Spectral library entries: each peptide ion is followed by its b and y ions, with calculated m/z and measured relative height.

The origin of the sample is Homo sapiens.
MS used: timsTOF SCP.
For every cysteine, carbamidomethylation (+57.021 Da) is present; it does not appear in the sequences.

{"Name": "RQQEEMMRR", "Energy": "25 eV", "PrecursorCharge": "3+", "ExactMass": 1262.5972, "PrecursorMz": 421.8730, "mz": [285.17, 297.15, 361.68, 413.23, 462.26, 490.23, 542.27, 545.25, 554.26, 593.30, 671.31, 722.34, 802.35, 851.39, 933.39, 979.44], "intensity": [47, 60, 14, 53, 69, 54, 64, 58, 54, 36, 100, 26, 28, 42, 34, 59], "assignment": ["b2", "y4++", "y5++", "b3", "y3", "y7++", "b4", "b8++", "y8++", "y4", "b5", "y5", "b6", "y6", "b7", "y7"]}

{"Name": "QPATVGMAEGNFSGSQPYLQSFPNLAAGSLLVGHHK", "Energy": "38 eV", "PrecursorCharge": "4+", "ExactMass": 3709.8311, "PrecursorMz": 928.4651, "mz": [398.20, 474.27, 478.25, 497.27, 577.32, 685.33, 690.40, 707.40, 756.37, 780.94, 824.45, 885.41, 888.48, 942.43, 945.02, 947.54, 1056.48, 1075.08, 1139.11, 1182.63, 1203.55, 1211.14, 1290.58], "intensity": [45, 50, 45, 33, 42, 32, 41, 67, 25, 26, 46, 56, 74, 24, 59, 43, 36, 100, 37, 30, 22, 23, 50], "assignment": ["b4", "y9++", "y4", "b5", "y5", "b7", "y6", "y14++", "b8", "y15++", "y16++", "b9", "y17++", "b10", "y18++", "y9", "b11", "y20++", "y21++", "y22++", "b12", "y23++", "b13"]}

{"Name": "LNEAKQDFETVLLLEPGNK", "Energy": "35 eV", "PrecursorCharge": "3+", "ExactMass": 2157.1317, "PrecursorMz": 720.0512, "mz": [329.18, 357.18, 415.23, 428.21, 442.27, 538.26, 544.27, 556.31, 588.78, 638.31, 657.36, 684.37, 694.86, 751.40, 770.44, 799.39, 883.52, 946.46, 982.59, 1075.51, 1083.64, 1176.55, 1275.62, 1388.71], "intensity": [12, 27, 75, 35, 39, 40, 26, 24, 29, 43, 100, 31, 29, 27, 51, 21, 28, 16, 19, 16, 21, 26, 20, 20], "assignment": ["y6++", "b3", "y4", "b4", "y8++", "b9++", "y5", "b5", "b10++", "b11++", "y6", "b6", "b12++", "b13++", "y7", "b7", "y8", "b8", "y9", "b9", "y10", "b10", "b11", "b12"]}

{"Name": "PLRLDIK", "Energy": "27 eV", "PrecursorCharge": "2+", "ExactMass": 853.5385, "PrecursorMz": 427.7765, "mz": [260.20, 367.25, 480.33, 595.36, 644.41, 708.44, 757.49], "intensity": [18, 26, 36, 100, 31, 38, 17], "assignment": ["y2", "b3", "b4", "b5", "y5", "b6", "y6"]}